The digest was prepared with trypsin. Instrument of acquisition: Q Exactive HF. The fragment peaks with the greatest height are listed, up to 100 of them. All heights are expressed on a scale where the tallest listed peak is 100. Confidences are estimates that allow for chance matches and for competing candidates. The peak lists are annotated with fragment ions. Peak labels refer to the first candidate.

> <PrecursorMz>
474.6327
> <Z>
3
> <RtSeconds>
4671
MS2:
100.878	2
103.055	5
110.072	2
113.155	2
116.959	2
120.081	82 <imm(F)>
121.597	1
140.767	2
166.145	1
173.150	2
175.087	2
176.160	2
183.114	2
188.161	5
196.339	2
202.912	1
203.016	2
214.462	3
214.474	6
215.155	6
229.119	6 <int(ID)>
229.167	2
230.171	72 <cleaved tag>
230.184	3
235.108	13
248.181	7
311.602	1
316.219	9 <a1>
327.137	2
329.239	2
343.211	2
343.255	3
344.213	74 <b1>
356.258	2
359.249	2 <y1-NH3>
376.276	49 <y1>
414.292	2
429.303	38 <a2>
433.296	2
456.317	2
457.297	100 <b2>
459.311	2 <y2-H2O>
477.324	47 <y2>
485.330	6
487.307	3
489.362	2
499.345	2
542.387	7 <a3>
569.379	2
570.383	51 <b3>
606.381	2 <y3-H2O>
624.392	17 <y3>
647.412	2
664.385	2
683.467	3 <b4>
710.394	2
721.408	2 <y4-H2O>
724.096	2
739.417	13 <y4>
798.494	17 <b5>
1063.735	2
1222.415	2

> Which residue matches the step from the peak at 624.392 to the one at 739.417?
The spacing of 115.025 matches aspartate (D), whose residue mass is 115.027.

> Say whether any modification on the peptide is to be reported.
Yes, it has a TMT 6/10/11-plex tag on the N-terminus and a TMT 6/10/11-plex tag on K8.

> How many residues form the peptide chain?
8 residues.

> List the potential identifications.
(+229.16)-NILIDFTK(+229.16)
How sure: high

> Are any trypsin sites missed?
No.

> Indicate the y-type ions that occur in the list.
y1, y2, y3 and y4.